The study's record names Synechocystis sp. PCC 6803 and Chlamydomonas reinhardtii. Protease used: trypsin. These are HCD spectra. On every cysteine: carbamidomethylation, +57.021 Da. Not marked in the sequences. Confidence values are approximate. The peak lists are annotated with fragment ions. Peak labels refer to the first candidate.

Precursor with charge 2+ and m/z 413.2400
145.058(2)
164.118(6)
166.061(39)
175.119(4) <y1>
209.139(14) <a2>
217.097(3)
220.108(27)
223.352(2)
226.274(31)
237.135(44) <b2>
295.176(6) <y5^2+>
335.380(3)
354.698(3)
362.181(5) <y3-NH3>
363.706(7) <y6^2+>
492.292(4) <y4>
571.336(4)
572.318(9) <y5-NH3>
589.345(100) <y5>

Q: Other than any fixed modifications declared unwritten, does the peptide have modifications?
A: No.

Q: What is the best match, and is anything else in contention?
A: VHPLGFR [very strong]